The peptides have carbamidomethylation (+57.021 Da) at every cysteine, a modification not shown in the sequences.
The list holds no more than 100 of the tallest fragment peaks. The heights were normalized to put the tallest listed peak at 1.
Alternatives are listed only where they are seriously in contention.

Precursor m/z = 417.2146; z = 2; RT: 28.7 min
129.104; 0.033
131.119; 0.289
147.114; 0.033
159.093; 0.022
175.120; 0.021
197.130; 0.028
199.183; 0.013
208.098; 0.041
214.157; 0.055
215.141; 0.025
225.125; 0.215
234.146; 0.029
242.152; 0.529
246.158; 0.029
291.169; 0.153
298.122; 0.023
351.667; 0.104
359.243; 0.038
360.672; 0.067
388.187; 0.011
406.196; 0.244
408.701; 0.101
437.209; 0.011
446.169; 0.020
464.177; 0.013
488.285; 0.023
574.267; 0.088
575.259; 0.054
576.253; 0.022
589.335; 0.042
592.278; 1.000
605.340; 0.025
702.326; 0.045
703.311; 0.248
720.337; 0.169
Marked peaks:
147.114,y1 +K
234.146,y2 +S
291.169,y3 +G
406.196,y4 +N(deam)
592.278,y5 +W
720.337,y6 +Q
360.672,y6 2+
242.152,b2 +LQ
129.104,y1-H2O
388.187,y4-H2O
574.267,y5-H2O
702.326,y6-H2O
703.311,y6-NH3
351.667,y6-H2O 2+
225.125,b2-NH3
214.157,a2
408.701,prec-NH3 2+
446.169,internal WN(deam)GS
159.093,imm. W
Candidate: LQWN(deam)GSK (secure)
Explained intensity: 82%
From protein: Sodium channel regulatory subunit beta-3 (SCN3B, Q9NY72)
Measured neutral mass: 832.415 Da

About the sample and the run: The sample material stems from Homo sapiens. Enzymatic digestion was performed using trypsin. The method of fragmentation was HCD.